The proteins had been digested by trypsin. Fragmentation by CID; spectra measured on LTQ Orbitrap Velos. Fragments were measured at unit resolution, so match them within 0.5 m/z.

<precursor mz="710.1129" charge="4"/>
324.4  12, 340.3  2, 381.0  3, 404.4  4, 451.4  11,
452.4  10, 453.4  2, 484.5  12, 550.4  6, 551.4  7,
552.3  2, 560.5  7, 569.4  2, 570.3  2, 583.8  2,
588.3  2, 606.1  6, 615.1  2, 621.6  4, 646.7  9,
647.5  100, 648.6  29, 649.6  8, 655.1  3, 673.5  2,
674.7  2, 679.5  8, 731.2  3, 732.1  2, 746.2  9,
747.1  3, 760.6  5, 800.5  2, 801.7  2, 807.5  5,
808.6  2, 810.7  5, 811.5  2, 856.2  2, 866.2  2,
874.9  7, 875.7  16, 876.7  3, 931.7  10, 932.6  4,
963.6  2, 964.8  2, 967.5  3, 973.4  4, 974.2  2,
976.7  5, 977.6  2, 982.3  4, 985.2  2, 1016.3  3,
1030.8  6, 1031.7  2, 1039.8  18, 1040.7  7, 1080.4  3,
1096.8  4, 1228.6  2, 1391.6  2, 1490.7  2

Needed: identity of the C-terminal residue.
K (lysine).

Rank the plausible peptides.
[+304.2054]-M[+15.9949]VQQC[+57.0215]C[+57.0215]TYVEEITDLPVK[+304.2054]
Est. probability: 99%
Alternative assignments: none

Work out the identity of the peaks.
- 324.4: y3^2
- 381.0: y4^2
- 451.4: y1
- 484.5: b5^2
- 550.4: y2
- 551.4: b2
- 552.3: b2+i
- 647.5: y3
- 648.6: y3+i
- 674.7: y9^2
- 679.5: b3
- 746.2: b9^2
- 760.6: y4
- 807.5: b4
- 808.6: b4+i
- 810.7: b10^2
- 874.9: b11^2
- 875.7: y5
- 876.7: y5+i
- 931.7: b12^2
- 967.5: b5
- 976.7: y6
- 977.6: y6+i
- 1016.3: y14^2
- 1039.8: b14^2
- 1080.4: y15^2
- 1228.6: b7
- 1490.7: b9

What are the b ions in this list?
b2, b3, b4, b5, b7, b9, b10, b11, b12 and b14.

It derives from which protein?
26S proteasome non-ATPase regulatory subunit 12 (Psmd12, Q5XIC6, Rattus norvegicus), residues 104 to 121 (not unique: other genes encoding it, 1).